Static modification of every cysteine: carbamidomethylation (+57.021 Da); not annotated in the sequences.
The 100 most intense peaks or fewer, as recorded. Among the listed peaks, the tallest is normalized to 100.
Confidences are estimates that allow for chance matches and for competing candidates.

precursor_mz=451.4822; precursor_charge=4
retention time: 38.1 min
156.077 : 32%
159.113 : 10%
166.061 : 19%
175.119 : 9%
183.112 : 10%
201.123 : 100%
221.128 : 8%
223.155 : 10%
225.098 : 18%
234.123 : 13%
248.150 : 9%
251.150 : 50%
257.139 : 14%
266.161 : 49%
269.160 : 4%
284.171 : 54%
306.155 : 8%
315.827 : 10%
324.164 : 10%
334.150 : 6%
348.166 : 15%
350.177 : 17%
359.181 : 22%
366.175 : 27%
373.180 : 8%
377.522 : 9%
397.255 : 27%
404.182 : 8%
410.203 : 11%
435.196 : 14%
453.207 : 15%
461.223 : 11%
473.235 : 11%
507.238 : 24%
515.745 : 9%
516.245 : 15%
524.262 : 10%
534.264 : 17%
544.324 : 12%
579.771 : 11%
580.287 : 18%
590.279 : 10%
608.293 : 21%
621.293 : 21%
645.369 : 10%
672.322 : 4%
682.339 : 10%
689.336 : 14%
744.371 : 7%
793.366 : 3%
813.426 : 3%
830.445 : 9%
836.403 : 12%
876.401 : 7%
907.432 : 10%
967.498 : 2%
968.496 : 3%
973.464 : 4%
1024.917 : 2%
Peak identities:
- 201.12: a2
- 223.16: int. LH-CO
- 225.10: int. HS
- 251.15: int. LH
- 266.16: y2-H2O
- 284.17: y2
- 306.16: int. HSV-H2O
- 324.16: int. HSV
- 348.17: b3-H2O
- 366.18: b3
- 397.26: y3
- 435.20: b4-H2O
- 453.21: b4
- 461.22: int. HSVH
- 515.75: b9++
- 534.26: b5-H2O
- 544.32: y4
- 579.77: b10++
- 621.29: b11-H2O++
- 645.37: y5
- 689.34: b6
- 813.43: y7-NH3
- 830.45: y7
- 836.40: b7
- 967.50: y8
- 968.50: y8 isotope
- 973.46: b8
Candidate: DLHSVHFHGQTFIHK - firm, 99%
Molecular formula: C83H119N25O21; Intensity explained: 59%; Backbone bonds with an ion: 10 of 14; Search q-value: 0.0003; Source protein: ferroxidase (f5, A0A1S3NXF1); Location: 1664-1678; Observed mass: 1801.900 Da

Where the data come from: The sample was prepared from Salmo salar. The sample: material: blood plasma. Peptides were produced with trypsin as the protease. The instrument was Q Exactive.